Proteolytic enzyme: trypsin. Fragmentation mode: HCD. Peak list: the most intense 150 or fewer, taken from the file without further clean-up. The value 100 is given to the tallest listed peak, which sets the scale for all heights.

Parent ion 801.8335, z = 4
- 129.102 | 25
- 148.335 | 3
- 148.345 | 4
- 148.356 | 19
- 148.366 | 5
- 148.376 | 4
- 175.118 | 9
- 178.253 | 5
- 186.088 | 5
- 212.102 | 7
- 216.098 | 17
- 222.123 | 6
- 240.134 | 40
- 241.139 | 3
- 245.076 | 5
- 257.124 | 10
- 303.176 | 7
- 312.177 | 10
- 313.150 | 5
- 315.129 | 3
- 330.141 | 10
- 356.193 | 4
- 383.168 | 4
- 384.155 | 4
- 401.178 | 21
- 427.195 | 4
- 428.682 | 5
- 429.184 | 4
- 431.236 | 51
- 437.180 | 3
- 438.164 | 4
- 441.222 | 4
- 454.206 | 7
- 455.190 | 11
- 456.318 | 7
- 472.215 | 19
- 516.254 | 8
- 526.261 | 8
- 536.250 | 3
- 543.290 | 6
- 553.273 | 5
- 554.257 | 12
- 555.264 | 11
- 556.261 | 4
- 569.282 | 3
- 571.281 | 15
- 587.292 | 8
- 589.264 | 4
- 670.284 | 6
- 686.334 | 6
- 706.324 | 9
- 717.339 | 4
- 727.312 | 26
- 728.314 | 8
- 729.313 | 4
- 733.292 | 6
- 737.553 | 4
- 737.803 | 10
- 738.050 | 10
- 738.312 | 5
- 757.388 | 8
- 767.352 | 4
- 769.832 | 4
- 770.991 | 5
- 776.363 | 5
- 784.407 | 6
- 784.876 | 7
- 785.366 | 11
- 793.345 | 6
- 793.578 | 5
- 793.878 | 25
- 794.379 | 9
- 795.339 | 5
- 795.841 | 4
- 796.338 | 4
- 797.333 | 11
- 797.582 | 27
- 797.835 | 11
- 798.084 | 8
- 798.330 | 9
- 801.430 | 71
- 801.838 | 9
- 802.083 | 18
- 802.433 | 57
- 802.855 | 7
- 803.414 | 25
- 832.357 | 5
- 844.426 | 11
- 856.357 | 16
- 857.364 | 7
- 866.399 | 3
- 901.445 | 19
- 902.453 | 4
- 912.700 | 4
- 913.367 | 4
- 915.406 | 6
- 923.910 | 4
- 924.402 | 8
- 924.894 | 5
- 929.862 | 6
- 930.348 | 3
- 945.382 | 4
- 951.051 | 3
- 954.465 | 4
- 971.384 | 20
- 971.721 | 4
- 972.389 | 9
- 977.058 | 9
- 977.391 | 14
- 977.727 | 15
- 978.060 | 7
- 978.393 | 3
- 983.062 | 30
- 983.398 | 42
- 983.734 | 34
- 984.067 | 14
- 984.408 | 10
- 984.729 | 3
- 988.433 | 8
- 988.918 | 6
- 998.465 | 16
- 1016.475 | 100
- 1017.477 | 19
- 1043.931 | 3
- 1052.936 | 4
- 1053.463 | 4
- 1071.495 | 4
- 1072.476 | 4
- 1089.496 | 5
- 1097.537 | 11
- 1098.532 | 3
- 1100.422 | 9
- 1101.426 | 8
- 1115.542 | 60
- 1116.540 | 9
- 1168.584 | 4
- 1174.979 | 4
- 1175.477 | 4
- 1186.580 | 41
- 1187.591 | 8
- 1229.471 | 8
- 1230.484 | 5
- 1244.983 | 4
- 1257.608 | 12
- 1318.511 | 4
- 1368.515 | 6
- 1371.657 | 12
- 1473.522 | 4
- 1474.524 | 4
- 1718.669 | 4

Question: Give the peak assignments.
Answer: 175.118 -> y1; 240.134 -> b2-18; 241.139 -> b2-18+i; 312.177 -> y2; 313.150 -> internal PNT; 315.129 -> internal GEQ; 428.682 -> y7(2+); 429.184 -> y7(2+)+i; 441.222 -> y3; 536.250 -> b9-18(2+); 553.273 -> b5-17; 554.257 -> b14(3+); 589.264 -> internal PNTFE; 670.284 -> y5; 727.312 -> y6; 728.314 -> y6+i; 729.313 -> y6+2i; 737.553 -> y25(4+); 737.803 -> y25(4+)+i; 738.050 -> y25(4+)+2i; 797.333 -> prec-18(4+); 797.582 -> prec-17(4+); 797.835 -> prec-17(4+)+i; 798.084 -> prec-17(4+)+2i; 798.330 -> prec-17(4+)+3i; 801.838 -> prec(4+); 802.083 -> prec(4+)+i; 856.357 -> y7; 857.364 -> y7+i; 866.399 -> b15(2+); 912.700 -> y23(3+); 915.406 -> b16-17(2+); 923.910 -> b16(2+); 929.862 -> y16(2+); 971.384 -> y8; 972.389 -> y8+i; 983.062 -> y25(3+); 983.398 -> y25(3+)+i; 983.734 -> y25(3+)+2i; 984.067 -> y25(3+)+3i; 988.433 -> b17(2+); 1043.931 -> b18-18(2+); 1052.936 -> b18(2+); 1071.495 -> b9-18; 1072.476 -> b9-17; 1089.496 -> b9; 1100.422 -> y9; 1101.426 -> y9+i; 1174.979 -> b20(2+); 1175.477 -> b20(2+)+i; 1229.471 -> y10; 1230.484 -> y10+i; 1473.522 -> y12; 1474.524 -> y12+i

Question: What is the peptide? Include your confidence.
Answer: EKPNTFEQDKEGEQADEEEDEGDNEHR
Confidence in the match: 0.99